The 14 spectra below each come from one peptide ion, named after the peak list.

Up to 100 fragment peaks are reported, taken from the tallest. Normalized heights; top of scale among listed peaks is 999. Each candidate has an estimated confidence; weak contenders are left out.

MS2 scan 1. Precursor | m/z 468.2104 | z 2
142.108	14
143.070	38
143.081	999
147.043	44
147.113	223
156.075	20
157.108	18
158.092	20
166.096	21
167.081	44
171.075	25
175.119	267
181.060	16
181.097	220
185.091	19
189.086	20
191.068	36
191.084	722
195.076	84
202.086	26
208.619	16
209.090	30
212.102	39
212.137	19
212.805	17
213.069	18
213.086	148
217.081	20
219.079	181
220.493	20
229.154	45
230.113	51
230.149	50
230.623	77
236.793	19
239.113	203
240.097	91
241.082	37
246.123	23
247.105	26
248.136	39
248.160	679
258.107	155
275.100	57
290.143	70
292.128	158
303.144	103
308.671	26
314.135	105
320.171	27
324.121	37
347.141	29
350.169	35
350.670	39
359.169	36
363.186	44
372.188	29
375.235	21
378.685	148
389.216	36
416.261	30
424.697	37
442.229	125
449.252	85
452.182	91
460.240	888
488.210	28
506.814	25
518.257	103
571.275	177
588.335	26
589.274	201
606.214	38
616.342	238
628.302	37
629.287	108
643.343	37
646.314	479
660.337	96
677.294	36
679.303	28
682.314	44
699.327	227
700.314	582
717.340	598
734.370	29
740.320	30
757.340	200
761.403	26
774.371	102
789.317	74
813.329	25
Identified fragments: 147.113 = y1 +K, 248.160 = y2 +T, 363.186 = y3 +D, 460.240 = y4 +P, 230.623 = y4^2+, 717.340 = y6 +QE, 359.169 = y6^2+, 424.697 = y7^2+ +M, 219.079 = b2 +SM, 347.141 = b3 +Q, 230.149 = y2-H2O, 442.229 = y4-H2O, 571.275 = y5-H2O, 699.327 = y6-H2O, 700.314 = y6-NH3, 350.169 = y6-H2O^2+, 191.084 = a2, 185.091 = int PD-CO, 189.086 = int DT-CO, 213.086 = int PD, 217.081 = int DT, 230.113 = int QE-CO, 240.097 = int QE-H2O, 258.107 = int QE, 314.135 = int PDT
Best hit: SMQEPDTK - 0.99
Mods: none
Elemental formula: C37H62N10O16S
Mass error: -0.4 ppm
Cleavages seen: 7 of 7

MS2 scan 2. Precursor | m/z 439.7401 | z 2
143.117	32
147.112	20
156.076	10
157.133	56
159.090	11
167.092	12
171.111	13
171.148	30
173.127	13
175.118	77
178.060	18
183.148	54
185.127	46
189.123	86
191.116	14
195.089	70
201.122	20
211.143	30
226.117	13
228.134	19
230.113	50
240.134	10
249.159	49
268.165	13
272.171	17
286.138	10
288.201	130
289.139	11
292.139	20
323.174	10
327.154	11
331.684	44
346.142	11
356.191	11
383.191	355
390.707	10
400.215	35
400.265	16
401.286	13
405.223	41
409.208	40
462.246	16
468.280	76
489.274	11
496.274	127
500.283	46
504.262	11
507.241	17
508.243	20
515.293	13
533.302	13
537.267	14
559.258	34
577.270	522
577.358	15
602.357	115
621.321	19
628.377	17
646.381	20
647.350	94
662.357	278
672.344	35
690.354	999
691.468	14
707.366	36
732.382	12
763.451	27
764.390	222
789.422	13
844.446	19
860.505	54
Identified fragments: 189.123 = y2 +VA, 195.089 = b2 +GH, 292.139 = b3 +P, 405.223 = b4 +L, 462.246 = b5 +G, 577.270 = b6 +D, 289.139 = b6^2+, 690.354 = b7 +I, 789.422 = b8 +V, 171.111 = y2-H2O, 559.258 = b6-H2O, 672.344 = b7-H2O, 167.092 = a2, 662.357 = a7, 183.148 = int PL-CO, 211.143 = int PL, 268.165 = int PLG, 286.138 = int LGD, 383.191 = int PLGD, 496.274 = int PLGDI
Best hit: GHPLGDIVA - 0.99
Mods: none
Elemental formula: C39H63N11O12
Mass error: -0.1 ppm
Cleavages seen: 7 of 8

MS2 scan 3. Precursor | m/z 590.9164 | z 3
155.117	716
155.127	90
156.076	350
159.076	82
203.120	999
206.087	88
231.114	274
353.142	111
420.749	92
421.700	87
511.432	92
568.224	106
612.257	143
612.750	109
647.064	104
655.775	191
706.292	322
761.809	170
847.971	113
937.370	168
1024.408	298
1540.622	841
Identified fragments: 156.076 = y1 +H, 937.370 = y8, 1024.408 = y9 +S, 612.257 = y11^2+ +AQ, 655.775 = y12^2+ +S, 706.292 = y13^2+ +T, 1540.622 = y14 +E, 231.114 = b2 +VM, 568.224 = y10-NH3^2+, 761.809 = y14-H2O^2+, 203.120 = a2, 159.076 = int SA
Best hit: VMETSAQSSGDHQEQH - 0.90
Mods: none
Elemental formula: C69H107N23O30S
Mass error: -0.1 ppm
Cleavages seen: 7 of 15

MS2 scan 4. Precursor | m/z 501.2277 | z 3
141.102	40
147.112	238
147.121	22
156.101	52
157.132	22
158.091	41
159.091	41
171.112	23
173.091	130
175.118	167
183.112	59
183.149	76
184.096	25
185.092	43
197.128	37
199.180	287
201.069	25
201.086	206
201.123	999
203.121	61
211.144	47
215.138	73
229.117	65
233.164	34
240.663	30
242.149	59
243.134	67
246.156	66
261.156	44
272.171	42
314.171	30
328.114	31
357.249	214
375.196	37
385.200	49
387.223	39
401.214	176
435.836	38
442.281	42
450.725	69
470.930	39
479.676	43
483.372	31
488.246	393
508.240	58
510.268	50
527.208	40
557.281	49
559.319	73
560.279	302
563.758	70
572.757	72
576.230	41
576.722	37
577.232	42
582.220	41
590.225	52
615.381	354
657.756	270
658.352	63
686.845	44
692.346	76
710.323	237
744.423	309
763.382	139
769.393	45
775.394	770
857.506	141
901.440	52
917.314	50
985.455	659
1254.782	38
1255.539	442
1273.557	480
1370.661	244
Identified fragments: 147.112 = y1 +K, 357.249 = y3 +PI, 692.346 = y5 +C(+119.00)I, 763.382 = y6 +A, 450.725 = y7^2+ +H, 508.240 = y8^2+ +D, 572.757 = y9^2+ +E, 1273.557 = y10 +E, 229.117 = b2 +DL, 563.758 = y9-H2O^2+, 1255.539 = y10-H2O, 201.123 = a2
Best hit: DLEEDHAC(+119.00)IPIK - 0.90
Mods: cysteinylation on C8
Elemental formula: C62H100N16O23S2
Mass error: +1.6 ppm
Cleavages seen: 8 of 11

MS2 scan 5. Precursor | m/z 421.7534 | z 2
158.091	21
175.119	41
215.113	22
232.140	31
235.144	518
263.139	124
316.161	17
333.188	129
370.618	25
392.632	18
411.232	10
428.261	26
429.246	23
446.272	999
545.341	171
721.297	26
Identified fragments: 175.119 = y1 +R, 232.140 = y2 +G, 333.188 = y3 +T, 446.272 = y4 +L, 158.091 = y1-NH3, 215.113 = y2-NH3, 316.161 = y3-NH3, 428.261 = y4-H2O, 429.246 = y4-NH3
Best hit: LGQPLTGR via the M+1 peak - 0.90
Mods: none
Elemental formula: C36H64N12O11
Cleavages seen: 4 of 7

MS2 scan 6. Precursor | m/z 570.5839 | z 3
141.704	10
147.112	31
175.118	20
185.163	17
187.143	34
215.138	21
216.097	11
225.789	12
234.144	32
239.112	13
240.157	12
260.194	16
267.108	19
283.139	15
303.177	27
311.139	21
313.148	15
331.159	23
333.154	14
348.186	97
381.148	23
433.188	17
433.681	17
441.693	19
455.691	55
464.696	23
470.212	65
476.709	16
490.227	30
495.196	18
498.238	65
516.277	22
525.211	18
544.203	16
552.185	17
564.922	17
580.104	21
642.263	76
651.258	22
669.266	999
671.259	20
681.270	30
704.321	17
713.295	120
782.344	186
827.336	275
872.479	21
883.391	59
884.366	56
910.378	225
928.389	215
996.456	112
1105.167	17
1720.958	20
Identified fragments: 147.112 = y1 +K, 234.144 = y2 +S, 348.186 = y3 +N, 669.266 = y5 +VC(+119.00), 782.344 = y6 +I, 883.391 = y7 +T, 333.154 = b3 +FNA, 470.212 = b4 +H, 642.263 = b6 +GD, 713.295 = b7 +A, 827.336 = b8 +N, 928.389 = b9 +T, 464.696 = b9^2+, 331.159 = y3-NH3, 552.185 = y4-H2O, 651.258 = y5-H2O, 910.378 = b9-H2O, 455.691 = b9-H2O^2+, 187.143 = int TI-CO, 215.138 = int TI, 216.097 = int NT, 381.148 = int AHGD
Best hit: FNAHGDANTIVC(+119.00)NSK - 0.90
Mods: cysteinylation on C12
Elemental formula: C69H108N22O25S2
Mass error: +0.1 ppm
Cleavages seen: 10 of 14

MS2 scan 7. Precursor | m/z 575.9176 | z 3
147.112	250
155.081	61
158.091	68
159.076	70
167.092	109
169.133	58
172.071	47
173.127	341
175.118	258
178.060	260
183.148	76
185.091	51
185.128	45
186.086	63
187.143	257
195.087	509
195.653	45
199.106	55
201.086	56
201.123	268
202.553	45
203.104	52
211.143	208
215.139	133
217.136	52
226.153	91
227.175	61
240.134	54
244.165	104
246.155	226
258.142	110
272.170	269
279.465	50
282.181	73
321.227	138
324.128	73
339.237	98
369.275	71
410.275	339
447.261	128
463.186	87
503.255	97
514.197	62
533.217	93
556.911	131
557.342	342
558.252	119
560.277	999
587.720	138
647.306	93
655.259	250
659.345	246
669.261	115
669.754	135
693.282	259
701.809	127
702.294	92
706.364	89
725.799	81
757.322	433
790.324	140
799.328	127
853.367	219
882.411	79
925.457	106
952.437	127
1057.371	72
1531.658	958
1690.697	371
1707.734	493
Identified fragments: 147.112 = y1 +K, 790.324 = y6, 701.809 = y12^2+, 1531.658 = y13 +E, 556.911 = y14^3+ +H, 195.087 = b2 +GH, 324.128 = b3 +E, 587.720 = b11^2+, 669.261 = b12^2+ +Y, 725.799 = b13^2+ +I, 258.142 = y2-H2O, 693.282 = y12-NH3^2+, 757.322 = y13-H2O^2+, 167.092 = a2
Best hit: GHENVEAAQAEYIEK with a calcium ion in place of two protons (+37.947 Da); the site is not settled - 0.90

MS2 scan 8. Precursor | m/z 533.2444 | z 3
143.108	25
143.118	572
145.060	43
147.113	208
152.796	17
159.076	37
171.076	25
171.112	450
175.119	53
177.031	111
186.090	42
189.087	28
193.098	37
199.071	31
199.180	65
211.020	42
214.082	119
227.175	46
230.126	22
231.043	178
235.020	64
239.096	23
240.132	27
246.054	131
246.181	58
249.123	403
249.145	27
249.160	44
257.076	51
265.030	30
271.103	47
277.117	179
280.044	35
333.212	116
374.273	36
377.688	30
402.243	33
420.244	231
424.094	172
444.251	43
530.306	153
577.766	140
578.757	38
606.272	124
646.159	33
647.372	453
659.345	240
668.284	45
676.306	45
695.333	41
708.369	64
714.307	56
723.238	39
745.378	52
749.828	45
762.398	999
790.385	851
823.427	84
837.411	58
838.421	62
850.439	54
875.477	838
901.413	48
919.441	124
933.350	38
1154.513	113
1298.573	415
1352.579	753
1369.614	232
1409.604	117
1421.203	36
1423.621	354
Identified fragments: 147.113 = y1 +K, 246.181 = y2 +V, 333.212 = y3 +S, 420.244 = y4 +S, 647.372 = y6 +IN, 762.398 = y7 +D, 875.477 = y8 +L, 714.307 = y11^2+ +SGC(+305.07), 749.828 = y12^2+ +A, 171.112 = b2 +VA, 723.238 = b5 +SGC(+305.07), 745.378 = y7-NH3, 1409.604 = y11-H2O, 240.132 = b3-H2O, 933.350 = b7-H2O, 143.118 = a2, 145.060 = int SG, 159.076 = int AS
Best hit: VASGC(+305.07)LDINSSVK - 0.85 or something else - 0.15
Mods: glutathionylation on C5
Elemental formula: C63H108N18O26S2
Mass error: -0.6 ppm
Cleavages seen: 9 of 12

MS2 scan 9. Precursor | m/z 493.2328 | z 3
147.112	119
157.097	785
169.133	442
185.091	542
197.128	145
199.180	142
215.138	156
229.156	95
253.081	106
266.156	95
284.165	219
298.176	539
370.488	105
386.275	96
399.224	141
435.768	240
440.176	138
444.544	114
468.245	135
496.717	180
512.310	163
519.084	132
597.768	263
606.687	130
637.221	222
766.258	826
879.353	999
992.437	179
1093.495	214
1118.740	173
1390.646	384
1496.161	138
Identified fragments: 147.112 = y1 +K, 637.221 = y4 +C(+119.00)MH, 766.258 = y5 +E, 879.353 = y6 +L, 440.176 = y6^2+, 992.437 = y7 +L, 496.717 = y7^2+, 1093.495 = y8 +T, 597.768 = y9^2+ +T, 1390.646 = y11 +PV, 185.091 = b2 +SP, 284.165 = b3 +V, 468.245 = b5-H2O, 157.097 = a2, 169.133 = int PV-CO, 197.128 = int PV, 215.138 = int TL, 298.176 = int PVT, 399.224 = int PVTT
Best hit: SPVTTLLEC(+119.00)MHK - 0.90
Mods: cysteinylation on C9
Elemental formula: C61H104N16O20S3
Mass error: -0.6 ppm
Cleavages seen: 9 of 11

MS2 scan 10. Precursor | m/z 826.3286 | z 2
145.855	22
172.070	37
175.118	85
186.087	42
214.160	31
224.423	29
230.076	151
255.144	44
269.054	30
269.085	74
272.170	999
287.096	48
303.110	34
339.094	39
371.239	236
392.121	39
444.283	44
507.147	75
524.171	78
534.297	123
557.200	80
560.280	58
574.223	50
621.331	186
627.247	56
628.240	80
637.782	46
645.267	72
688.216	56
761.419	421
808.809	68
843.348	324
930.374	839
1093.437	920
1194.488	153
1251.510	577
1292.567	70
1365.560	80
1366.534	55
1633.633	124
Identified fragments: 175.118 = y1 +R, 272.170 = y2 +P, 371.239 = y3 +V, 534.297 = y4 +Y, 621.331 = y5 +S, 843.348 = y6 +C(+119.00), 930.374 = y7 +S, 1093.437 = y8 +Y, 1194.488 = y9 +T, 1251.510 = y10 +G, 1365.560 = y11 +N, 230.076 = b2 +DN, 287.096 = b3 +G, 255.144 = y2-NH3, 269.085 = b3-H2O, 172.070 = int NG
Best hit: DNGNGTYSC(+119.00)SYVPR - 0.90
Mods: cysteinylation on C9
Elemental formula: C66H98N20O26S2
Mass error: +1.4 ppm
Cleavages seen: 12 of 13

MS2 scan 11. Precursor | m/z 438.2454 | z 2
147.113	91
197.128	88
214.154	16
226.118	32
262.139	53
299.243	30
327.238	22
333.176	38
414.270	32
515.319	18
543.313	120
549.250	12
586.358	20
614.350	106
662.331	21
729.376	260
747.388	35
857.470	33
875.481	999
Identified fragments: 147.113 = y1 +K, 262.139 = y2 +D, 333.176 = y3 +A, 549.250 = y5 +SE, 662.331 = y6 +I, 214.154 = b2 +GK(+28.03), 327.238 = b3 +I, 414.270 = b4 +S, 543.313 = b5 +E, 614.350 = b6 +A, 729.376 = b7 +D, 197.128 = b2-NH3, 299.243 = a3, 515.319 = a5, 586.358 = a6, 875.481 = precursor
Best hit: GK(+28.03)ISEADK - 0.90
Mods: dimethylation on K2
Elemental formula: C37H66N10O14
Mass error: +0.3 ppm
Cleavages seen: 6 of 7

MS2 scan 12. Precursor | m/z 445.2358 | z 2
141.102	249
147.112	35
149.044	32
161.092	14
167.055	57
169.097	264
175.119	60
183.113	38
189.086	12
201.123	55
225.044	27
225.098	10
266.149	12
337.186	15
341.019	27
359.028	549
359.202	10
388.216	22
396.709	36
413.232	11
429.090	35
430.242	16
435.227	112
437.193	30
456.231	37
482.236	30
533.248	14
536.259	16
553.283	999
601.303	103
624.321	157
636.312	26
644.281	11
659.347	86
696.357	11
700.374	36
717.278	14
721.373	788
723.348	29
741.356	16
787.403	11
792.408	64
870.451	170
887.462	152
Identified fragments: 175.119 = y1 +R, 456.231 = y4 +GSH, 553.283 = y5 +P, 624.321 = y6 +A, 721.373 = y7 +P, 792.408 = y8 +A, 396.709 = y8^2+, 169.097 = b2 +PA, 266.149 = b3 +P, 337.186 = b4 +A, 536.259 = y5-NH3, 141.102 = a2, 225.098 = int SH
Best hit: PAPAPGSHR - 0.99
Mods: none
Elemental formula: C38H60N14O11
Mass error: +0.5 ppm
Cleavages seen: 6 of 8

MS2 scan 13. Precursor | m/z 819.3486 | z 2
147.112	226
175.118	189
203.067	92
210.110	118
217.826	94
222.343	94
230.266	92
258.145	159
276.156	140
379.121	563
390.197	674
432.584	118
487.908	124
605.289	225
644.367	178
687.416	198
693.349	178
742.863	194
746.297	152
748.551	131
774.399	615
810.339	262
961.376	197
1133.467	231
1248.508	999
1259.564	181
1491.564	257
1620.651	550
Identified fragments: 147.112 = y1 +K, 276.156 = y2 +E, 390.197 = y3 +N, 1259.564 = y11, 379.121 = b2 +C(+119.00)R, 961.376 = b7, 1133.467 = b9 +TA, 1248.508 = b10 +D, 1491.564 = b12 +NE, 746.297 = b12^2+, 258.145 = y2-H2O, 810.339 = precursor-H2O^2+
Best hit: C(+119.00)RPLEENTADNEK - 0.90
Mods: cysteinylation on C1
Elemental formula: C63H104N20O27S2
Mass error: +0.3 ppm
Cleavages seen: 6 of 12

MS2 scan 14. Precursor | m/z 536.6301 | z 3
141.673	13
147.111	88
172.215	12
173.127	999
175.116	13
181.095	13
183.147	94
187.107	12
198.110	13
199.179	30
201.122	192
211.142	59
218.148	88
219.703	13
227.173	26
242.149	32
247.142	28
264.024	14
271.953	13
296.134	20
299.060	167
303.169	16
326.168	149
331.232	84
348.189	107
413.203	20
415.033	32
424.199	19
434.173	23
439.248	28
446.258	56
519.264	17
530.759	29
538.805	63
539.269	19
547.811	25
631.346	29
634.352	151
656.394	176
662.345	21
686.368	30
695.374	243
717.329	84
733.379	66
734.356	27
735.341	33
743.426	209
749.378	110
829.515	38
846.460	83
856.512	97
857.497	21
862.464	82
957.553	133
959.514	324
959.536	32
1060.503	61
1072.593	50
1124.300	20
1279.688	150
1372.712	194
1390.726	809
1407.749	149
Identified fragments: 147.111 = y1 +K, 218.148 = y2 +A, 331.232 = y3 +L, 446.258 = y4 +D, 656.394 = y6 +PL, 743.426 = y7 +S, 856.512 = y8 +I, 957.553 = y9 +T, 547.811 = y10^2+ +H, 1279.688 = y12 +GQ, 1407.749 = y13 +Q, 201.122 = b2 +SI, 1390.726 = b13, 538.805 = y10-H2O^2+, 631.346 = y12-H2O^2+, 695.374 = y13-H2O^2+, 734.356 = b7-H2O, 735.341 = b7-NH3, 1372.712 = b13-H2O, 173.127 = a2, 183.147 = int PL-CO, 211.142 = int PL, 242.149 = int IQ, 326.168 = int PLD, 413.203 = int SPLD
Best hit: SIQGQHTISPLDLAK - 0.99
Mods: none
Elemental formula: C70H118N20O23
Mass error: +0.4 ppm
Cleavages seen: 11 of 14

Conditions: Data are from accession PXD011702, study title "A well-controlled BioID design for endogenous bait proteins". The sample was prepared from Homo sapiens. Cleavage enzyme: trypsin. Acquisition instrument: Q Exactive. These are deconvoluted peaks, so an ion of higher charge, the precursor included, can appear at its 1+ m/z.